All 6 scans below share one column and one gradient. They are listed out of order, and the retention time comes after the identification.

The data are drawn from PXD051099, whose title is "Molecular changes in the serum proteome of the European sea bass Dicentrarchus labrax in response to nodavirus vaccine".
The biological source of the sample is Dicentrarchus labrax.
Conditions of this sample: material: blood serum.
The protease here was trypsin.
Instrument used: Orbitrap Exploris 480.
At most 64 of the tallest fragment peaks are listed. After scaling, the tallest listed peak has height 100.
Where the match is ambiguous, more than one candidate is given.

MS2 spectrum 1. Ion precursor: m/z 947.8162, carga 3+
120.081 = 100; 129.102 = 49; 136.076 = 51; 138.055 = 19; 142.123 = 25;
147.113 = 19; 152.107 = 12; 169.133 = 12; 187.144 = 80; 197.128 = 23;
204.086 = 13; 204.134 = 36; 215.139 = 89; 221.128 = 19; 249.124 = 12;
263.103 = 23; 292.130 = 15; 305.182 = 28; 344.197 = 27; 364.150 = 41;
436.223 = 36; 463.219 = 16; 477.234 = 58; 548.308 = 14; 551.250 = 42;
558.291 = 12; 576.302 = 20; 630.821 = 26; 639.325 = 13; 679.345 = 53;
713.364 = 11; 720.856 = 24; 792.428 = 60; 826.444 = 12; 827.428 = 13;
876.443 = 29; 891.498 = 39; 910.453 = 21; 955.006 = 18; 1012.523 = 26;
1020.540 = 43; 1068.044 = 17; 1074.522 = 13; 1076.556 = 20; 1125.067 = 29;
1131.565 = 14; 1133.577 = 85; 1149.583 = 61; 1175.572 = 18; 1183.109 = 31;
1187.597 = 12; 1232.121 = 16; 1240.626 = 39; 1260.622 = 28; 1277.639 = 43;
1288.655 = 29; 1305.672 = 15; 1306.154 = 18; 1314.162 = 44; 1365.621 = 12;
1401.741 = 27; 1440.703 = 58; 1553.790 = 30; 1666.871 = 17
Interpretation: LTFDVNQDNKLLYQEEVLKDMTGK
Match probability: 0.99
Peak annotations:
120.081 = 100 <imm F>; 129.102 = 49 <y1-H2O+>; 136.076 = 51 <imm Y>; 138.055 = 19 <?>; 142.123 = 25 <?>;
147.113 = 19 <y1+>; 152.107 = 12 <?>; 169.133 = 12 <?>; 187.144 = 80 <a2+>; 197.128 = 23 <b2-H2O+>;
204.086 = 13 <?>; 204.134 = 36 <y2+>; 215.139 = 89 <b2+>; 221.128 = 19 <internal TF-CO>; 249.124 = 12 <internal TF>;
263.103 = 23 <internal FD>; 292.130 = 15 <internal YQ>; 305.182 = 28 <y3+>; 344.197 = 27 <b3-H2O+>; 364.150 = 41 <internal TFD>;
436.223 = 36 <y4+>; 463.219 = 16 <internal TFDV>; 477.234 = 58 <b4+>; 548.308 = 14 <a5+>; 551.250 = 42 <y5+>;
558.291 = 12 <b5-H2O+>; 576.302 = 20 <b5+>; 630.821 = 26 <?>; 639.325 = 13 <y11++>; 679.345 = 53 <y6+>;
713.364 = 11 <?>; 720.856 = 24 <y12++>; 792.428 = 60 <y7+>; 826.444 = 12 <?>; 827.428 = 13 <?>;
876.443 = 29 <y22+++>; 891.498 = 39 <y8+>; 910.453 = 21 <?>; 955.006 = 18 <y16++>; 1012.523 = 26 <y17++>;
1020.540 = 43 <y9+>; 1068.044 = 17 <y18-NH3++>; 1074.522 = 13 <?>; 1076.556 = 20 <y18++>; 1125.067 = 29 <y19-NH3++>;
1131.565 = 14 <y10-H2O+>; 1133.577 = 85 <y19++>; 1149.583 = 61 <y10+>; 1175.572 = 18 <b10+>; 1183.109 = 31 <y20++>;
1187.597 = 12 <?>; 1232.121 = 16 <?>; 1240.626 = 39 <y21++>; 1260.622 = 28 <y11-NH3+>; 1277.639 = 43 <y11+>;
1288.655 = 29 <b11+>; 1305.672 = 15 <?>; 1306.154 = 18 <?>; 1314.162 = 44 <y22++>; 1365.621 = 12 <?>;
1401.741 = 27 <b12+>; 1440.703 = 58 <y12+>; 1553.790 = 30 <y13+>; 1666.871 = 17 <y14+>
Eluted at 79.6 min

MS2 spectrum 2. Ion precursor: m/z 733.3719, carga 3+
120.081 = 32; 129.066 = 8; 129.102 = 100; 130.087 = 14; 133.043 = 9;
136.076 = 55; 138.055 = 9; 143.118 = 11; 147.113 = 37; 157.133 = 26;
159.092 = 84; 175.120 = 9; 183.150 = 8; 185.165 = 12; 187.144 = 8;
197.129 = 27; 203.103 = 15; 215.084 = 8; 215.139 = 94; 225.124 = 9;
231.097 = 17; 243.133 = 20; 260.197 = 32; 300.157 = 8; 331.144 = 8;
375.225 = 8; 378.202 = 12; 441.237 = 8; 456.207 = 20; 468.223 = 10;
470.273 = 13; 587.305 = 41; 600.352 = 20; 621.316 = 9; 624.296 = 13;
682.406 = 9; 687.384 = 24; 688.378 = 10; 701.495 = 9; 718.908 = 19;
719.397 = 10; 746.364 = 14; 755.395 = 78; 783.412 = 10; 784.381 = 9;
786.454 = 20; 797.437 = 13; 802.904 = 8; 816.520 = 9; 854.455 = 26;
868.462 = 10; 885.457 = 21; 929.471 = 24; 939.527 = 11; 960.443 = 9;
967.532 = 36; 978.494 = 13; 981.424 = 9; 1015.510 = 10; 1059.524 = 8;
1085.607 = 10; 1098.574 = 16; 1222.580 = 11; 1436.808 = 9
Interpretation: EIWGM[Oxidation]EPTLEKIPAPDDKI
Match probability: 0.99
Peak annotations:
120.081 = 32 <?>; 129.066 = 8 <?>; 129.102 = 100 <?>; 130.087 = 14 <?>; 133.043 = 9 <?>;
136.076 = 55 <?>; 138.055 = 9 <?>; 143.118 = 11 <?>; 147.113 = 37 <?>; 157.133 = 26 <?>;
159.092 = 84 <imm W>; 175.120 = 9 <?>; 183.150 = 8 <?>; 185.165 = 12 <?>; 187.144 = 8 <?>;
197.129 = 27 <?>; 203.103 = 15 <?>; 215.084 = 8 <?>; 215.139 = 94 <a2+>; 225.124 = 9 <b2-H2O+>;
231.097 = 17 <?>; 243.133 = 20 <b2+>; 260.197 = 32 <y2+>; 300.157 = 8 <?>; 331.144 = 8 <?>;
375.225 = 8 <y3+>; 378.202 = 12 <y7++>; 441.237 = 8 <internal EPTL>; 456.207 = 20 <internal PDDK>; 468.223 = 10 <b4-H2O+>;
470.273 = 13 <?>; 587.305 = 41 <y5+>; 600.352 = 20 <?>; 621.316 = 9 <?>; 624.296 = 13 <internal PAPDDK>;
682.406 = 9 <?>; 687.384 = 24 <?>; 688.378 = 10 <?>; 701.495 = 9 <?>; 718.908 = 19 <y13++>;
719.397 = 10 <?>; 746.364 = 14 <?>; 755.395 = 78 <y7+>; 783.412 = 10 <?>; 784.381 = 9 <?>;
786.454 = 20 <?>; 797.437 = 13 <?>; 802.904 = 8 <?>; 816.520 = 9 <?>; 854.455 = 26 <?>;
868.462 = 10 <?>; 885.457 = 21 <y16++>; 929.471 = 24 <?>; 939.527 = 11 <?>; 960.443 = 9 <?>;
967.532 = 36 <?>; 978.494 = 13 <y17++>; 981.424 = 9 <?>; 1015.510 = 10 <?>; 1059.524 = 8 <?>;
1085.607 = 10 <?>; 1098.574 = 16 <?>; 1222.580 = 11 <?>; 1436.808 = 9 <y13+>
Eluted at 73.2 min

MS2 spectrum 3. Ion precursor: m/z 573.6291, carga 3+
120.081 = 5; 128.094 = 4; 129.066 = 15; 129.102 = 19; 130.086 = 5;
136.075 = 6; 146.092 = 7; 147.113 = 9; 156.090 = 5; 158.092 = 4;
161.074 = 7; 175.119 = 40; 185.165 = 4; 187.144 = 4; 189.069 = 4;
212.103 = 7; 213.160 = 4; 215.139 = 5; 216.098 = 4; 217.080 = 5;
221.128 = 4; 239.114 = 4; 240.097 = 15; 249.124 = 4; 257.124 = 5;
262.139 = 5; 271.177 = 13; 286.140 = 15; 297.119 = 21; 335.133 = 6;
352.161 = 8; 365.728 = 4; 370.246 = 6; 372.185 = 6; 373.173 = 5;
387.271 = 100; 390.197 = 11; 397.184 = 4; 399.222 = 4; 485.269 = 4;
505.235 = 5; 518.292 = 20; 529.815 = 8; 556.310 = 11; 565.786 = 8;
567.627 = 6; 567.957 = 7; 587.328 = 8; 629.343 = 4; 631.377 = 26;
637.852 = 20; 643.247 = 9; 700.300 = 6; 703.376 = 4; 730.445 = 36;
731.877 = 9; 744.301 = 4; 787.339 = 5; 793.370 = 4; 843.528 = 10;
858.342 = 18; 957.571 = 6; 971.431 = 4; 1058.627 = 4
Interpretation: QQGMTDTNIVIKQDK
Match probability: 0.99
Peak annotations:
120.081 = 5 <?>; 128.094 = 4 <?>; 129.066 = 15 <?>; 129.102 = 19 <y1-H2O+>; 130.086 = 5 <y1-NH3+>;
136.075 = 6 <?>; 146.092 = 7 <?>; 147.113 = 9 <y1+>; 156.090 = 5 <?>; 158.092 = 4 <?>;
161.074 = 7 <internal GM-CO>; 175.119 = 40 <?>; 185.165 = 4 <internal IV-CO>; 187.144 = 4 <?>; 189.069 = 4 <internal GM>;
212.103 = 7 <?>; 213.160 = 4 <internal IV>; 215.139 = 5 <?>; 216.098 = 4 <internal TN>; 217.080 = 5 <internal TD>;
221.128 = 4 <?>; 239.114 = 4 <b2-H2O+>; 240.097 = 15 <b2-NH3+>; 249.124 = 4 <?>; 257.124 = 5 <b2+>;
262.139 = 5 <y2+>; 271.177 = 13 <?>; 286.140 = 15 <?>; 297.119 = 21 <b3-NH3+>; 335.133 = 6 <?>;
352.161 = 8 <?>; 365.728 = 4 <y6++>; 370.246 = 6 <internal IKQ>; 372.185 = 6 <y3-H2O+>; 373.173 = 5 <y3-NH3+>;
387.271 = 100 <?>; 390.197 = 11 <y3+>; 397.184 = 4 <?>; 399.222 = 4 <?>; 485.269 = 4 <internal IKQD>;
505.235 = 5 <?>; 518.292 = 20 <y4+>; 529.815 = 8 <y9++>; 556.310 = 11 <?>; 565.786 = 8 <?>;
567.627 = 6 <parent-H2O+++>; 567.957 = 7 <parent-NH3+++>; 587.328 = 8 <y10++>; 629.343 = 4 <y11-NH3++>; 631.377 = 26 <y5+>;
637.852 = 20 <y11++>; 643.247 = 9 <b6-H2O+>; 700.300 = 6 <?>; 703.376 = 4 <y12++>; 730.445 = 36 <y6+>;
731.877 = 9 <y13++>; 744.301 = 4 <b7-H2O+>; 787.339 = 5 <?>; 793.370 = 4 <?>; 843.528 = 10 <y7+>;
858.342 = 18 <b8-H2O+>; 957.571 = 6 <y8+>; 971.431 = 4 <b9-H2O+>; 1058.627 = 4 <y9+>
Eluted at 31.7 min

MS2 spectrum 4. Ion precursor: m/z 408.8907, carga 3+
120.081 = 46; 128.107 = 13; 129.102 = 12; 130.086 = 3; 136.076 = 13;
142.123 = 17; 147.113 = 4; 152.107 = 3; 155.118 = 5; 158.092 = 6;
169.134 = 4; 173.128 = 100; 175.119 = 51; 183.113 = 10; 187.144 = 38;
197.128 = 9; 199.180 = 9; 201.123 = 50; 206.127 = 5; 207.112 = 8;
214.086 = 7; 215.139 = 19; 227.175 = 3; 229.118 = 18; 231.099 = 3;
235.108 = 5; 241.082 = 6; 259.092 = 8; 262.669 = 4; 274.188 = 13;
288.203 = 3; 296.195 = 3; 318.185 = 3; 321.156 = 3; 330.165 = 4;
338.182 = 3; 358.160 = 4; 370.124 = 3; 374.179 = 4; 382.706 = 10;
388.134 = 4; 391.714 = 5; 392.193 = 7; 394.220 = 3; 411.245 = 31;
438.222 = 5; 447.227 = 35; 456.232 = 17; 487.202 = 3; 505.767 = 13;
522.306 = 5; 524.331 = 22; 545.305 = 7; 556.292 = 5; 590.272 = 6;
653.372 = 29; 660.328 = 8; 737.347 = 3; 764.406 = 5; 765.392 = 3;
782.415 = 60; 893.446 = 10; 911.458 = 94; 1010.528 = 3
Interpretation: ITVEEEIHVR
Match probability: 0.99
Peak annotations:
120.081 = 46 <?>; 128.107 = 13 <?>; 129.102 = 12 <?>; 130.086 = 3 <?>; 136.076 = 13 <?>;
142.123 = 17 <?>; 147.113 = 4 <?>; 152.107 = 3 <?>; 155.118 = 5 <?>; 158.092 = 6 <y1-NH3+>;
169.134 = 4 <?>; 173.128 = 100 <internal TV-CO>; 175.119 = 51 <y1+>; 183.113 = 10 <internal TV-H2O>; 187.144 = 38 <a2+>;
197.128 = 9 <b2-H2O+>; 199.180 = 9 <?>; 201.123 = 50 <internal TV>; 206.127 = 5 <y3++>; 207.112 = 8 <?>;
214.086 = 7 <?>; 215.139 = 19 <b2+>; 227.175 = 3 <?>; 229.118 = 18 <internal VE>; 231.099 = 3 <internal EE-CO>;
235.108 = 5 <?>; 241.082 = 6 <internal EE-H2O>; 259.092 = 8 <internal EE>; 262.669 = 4 <y4++>; 274.188 = 13 <y2+>;
288.203 = 3 <?>; 296.195 = 3 <b3-H2O+>; 318.185 = 3 <y5-H2O++>; 321.156 = 3 <?>; 330.165 = 4 <internal TVE>;
338.182 = 3 <?>; 358.160 = 4 <internal VEE>; 370.124 = 3 <internal EEE-H2O>; 374.179 = 4 <?>; 382.706 = 10 <y6-H2O++>;
388.134 = 4 <internal EEE>; 391.714 = 5 <y6++>; 392.193 = 7 <?>; 394.220 = 3 <y3-NH3+>; 411.245 = 31 <y3+>;
438.222 = 5 <?>; 447.227 = 35 <y7-H2O++>; 456.232 = 17 <y7++>; 487.202 = 3 <internal VEEE>; 505.767 = 13 <y8++>;
522.306 = 5 <?>; 524.331 = 22 <y4+>; 545.305 = 7 <?>; 556.292 = 5 <y9++>; 590.272 = 6 <?>;
653.372 = 29 <y5+>; 660.328 = 8 <?>; 737.347 = 3 <?>; 764.406 = 5 <y6-H2O+>; 765.392 = 3 <y6-NH3+>;
782.415 = 60 <y6+>; 893.446 = 10 <y7-H2O+>; 911.458 = 94 <y7+>; 1010.528 = 3 <y8+>
Eluted at 38.5 min

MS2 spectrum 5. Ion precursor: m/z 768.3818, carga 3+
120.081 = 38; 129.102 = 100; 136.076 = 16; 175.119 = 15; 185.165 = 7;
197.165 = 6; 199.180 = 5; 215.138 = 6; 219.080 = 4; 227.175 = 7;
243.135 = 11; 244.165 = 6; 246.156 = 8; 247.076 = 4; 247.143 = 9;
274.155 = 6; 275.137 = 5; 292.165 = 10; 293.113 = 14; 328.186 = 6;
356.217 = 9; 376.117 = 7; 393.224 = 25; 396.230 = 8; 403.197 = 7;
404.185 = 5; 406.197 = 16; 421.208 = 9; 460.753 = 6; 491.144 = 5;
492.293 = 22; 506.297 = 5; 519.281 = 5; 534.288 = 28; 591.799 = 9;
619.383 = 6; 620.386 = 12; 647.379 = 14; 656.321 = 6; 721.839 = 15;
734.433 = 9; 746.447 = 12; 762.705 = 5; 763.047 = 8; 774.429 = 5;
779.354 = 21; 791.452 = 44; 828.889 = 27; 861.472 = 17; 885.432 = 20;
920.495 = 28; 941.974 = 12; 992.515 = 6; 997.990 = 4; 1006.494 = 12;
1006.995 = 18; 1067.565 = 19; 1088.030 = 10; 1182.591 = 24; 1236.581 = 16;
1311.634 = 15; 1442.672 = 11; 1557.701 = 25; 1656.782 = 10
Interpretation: KYELLVDMEDFEGNKVFAR
Match probability: 0.99
Peak annotations:
120.081 = 38 <imm F>; 129.102 = 100 <?>; 136.076 = 16 <imm Y>; 175.119 = 15 <y1+>; 185.165 = 7 <?>;
197.165 = 6 <?>; 199.180 = 5 <internal LL-CO>; 215.138 = 6 <internal EL-CO>; 219.080 = 4 <internal DM-CO>; 227.175 = 7 <internal LL>;
243.135 = 11 <internal EL>; 244.165 = 6 <?>; 246.156 = 8 <y2+>; 247.076 = 4 <internal DM>; 247.143 = 9 <internal VF>;
274.155 = 6 <b2-H2O+>; 275.137 = 5 <b2-NH3+>; 292.165 = 10 <b2+>; 293.113 = 14 <internal YE>; 328.186 = 6 <internal LVD>;
356.217 = 9 <internal ELL>; 376.117 = 7 <internal DME>; 393.224 = 25 <y3+>; 396.230 = 8 <y7++>; 403.197 = 7 <b3-H2O+>;
404.185 = 5 <b3-NH3+>; 406.197 = 16 <internal YEL>; 421.208 = 9 <b3+>; 460.753 = 6 <y8++>; 491.144 = 5 <internal DMED>;
492.293 = 22 <y4+>; 506.297 = 5 <a4+>; 519.281 = 5 <internal YELL>; 534.288 = 28 <b4+>; 591.799 = 9 <y10++>;
619.383 = 6 <a5+>; 620.386 = 12 <y5+>; 647.379 = 14 <b5+>; 656.321 = 6 <y11++>; 721.839 = 15 <y12++>;
734.433 = 9 <y6+>; 746.447 = 12 <b6+>; 762.705 = 5 <parent-NH3+++>; 763.047 = 8 <?>; 774.429 = 5 <y7-NH3+>;
779.354 = 21 <y13++>; 791.452 = 44 <y7+>; 828.889 = 27 <y14++>; 861.472 = 17 <b7+>; 885.432 = 20 <y15++>;
920.495 = 28 <y8+>; 941.974 = 12 <y16++>; 992.515 = 6 <b8+>; 997.990 = 4 <y17-NH3++>; 1006.494 = 12 <y17++>;
1006.995 = 18 <y17++ isotope>; 1067.565 = 19 <y9+>; 1088.030 = 10 <y18++>; 1182.591 = 24 <y10+>; 1236.581 = 16 <b10+>;
1311.634 = 15 <y11+>; 1442.672 = 11 <y12+>; 1557.701 = 25 <y13+>; 1656.782 = 10 <y14+>
Eluted at 79.6 min

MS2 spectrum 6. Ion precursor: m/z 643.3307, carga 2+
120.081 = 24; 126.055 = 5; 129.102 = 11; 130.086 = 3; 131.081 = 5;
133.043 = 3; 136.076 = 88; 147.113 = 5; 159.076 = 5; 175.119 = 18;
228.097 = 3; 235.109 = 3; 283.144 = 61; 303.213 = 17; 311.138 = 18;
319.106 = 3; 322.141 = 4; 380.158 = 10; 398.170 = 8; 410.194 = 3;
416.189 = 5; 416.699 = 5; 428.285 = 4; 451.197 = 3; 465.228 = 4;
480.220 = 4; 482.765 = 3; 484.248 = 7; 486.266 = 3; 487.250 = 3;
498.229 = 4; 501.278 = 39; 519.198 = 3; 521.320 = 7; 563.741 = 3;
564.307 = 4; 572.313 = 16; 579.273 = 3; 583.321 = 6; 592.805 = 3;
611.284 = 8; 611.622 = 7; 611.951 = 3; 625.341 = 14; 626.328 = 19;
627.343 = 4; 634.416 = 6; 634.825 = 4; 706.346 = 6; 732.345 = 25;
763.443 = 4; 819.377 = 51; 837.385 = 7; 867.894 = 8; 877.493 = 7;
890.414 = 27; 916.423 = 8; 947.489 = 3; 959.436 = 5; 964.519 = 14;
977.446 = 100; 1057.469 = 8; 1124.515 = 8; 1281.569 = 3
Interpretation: TGYSNELAFRK
Match probability: 0.99
Peak annotations:
120.081 = 24 <imm F>; 126.055 = 5 <?>; 129.102 = 11 <y1-H2O+>; 130.086 = 3 <y1-NH3+>; 131.081 = 5 <a2+>;
133.043 = 3 <?>; 136.076 = 88 <imm Y>; 147.113 = 5 <y1+>; 159.076 = 5 <b2+>; 175.119 = 18 <?>;
228.097 = 3 <?>; 235.109 = 3 <?>; 283.144 = 61 <?>; 303.213 = 17 <y2+>; 311.138 = 18 <?>;
319.106 = 3 <?>; 322.141 = 4 <b3+>; 380.158 = 10 <?>; 398.170 = 8 <?>; 410.194 = 3 <?>;
416.189 = 5 <?>; 416.699 = 5 <?>; 428.285 = 4 <?>; 451.197 = 3 <?>; 465.228 = 4 <?>;
480.220 = 4 <?>; 482.765 = 3 <y8++>; 484.248 = 7 <?>; 486.266 = 3 <?>; 487.250 = 3 <?>;
498.229 = 4 <?>; 501.278 = 39 <?>; 519.198 = 3 <?>; 521.320 = 7 <y4+>; 563.741 = 3 <?>;
564.307 = 4 <?>; 572.313 = 16 <?>; 579.273 = 3 <?>; 583.321 = 6 <?>; 592.805 = 3 <y10++>;
611.284 = 8 <?>; 611.622 = 7 <?>; 611.951 = 3 <?>; 625.341 = 14 <?>; 626.328 = 19 <?>;
627.343 = 4 <?>; 634.416 = 6 <?>; 634.825 = 4 <parent-NH3++>; 706.346 = 6 <?>; 732.345 = 25 <?>;
763.443 = 4 <y6+>; 819.377 = 51 <?>; 837.385 = 7 <?>; 867.894 = 8 <?>; 877.493 = 7 <y7+>;
890.414 = 27 <?>; 916.423 = 8 <?>; 947.489 = 3 <y8-NH3+>; 959.436 = 5 <?>; 964.519 = 14 <y8+>;
977.446 = 100 <?>; 1057.469 = 8 <?>; 1124.515 = 8 <?>; 1281.569 = 3 <?>
Eluted at 31.0 min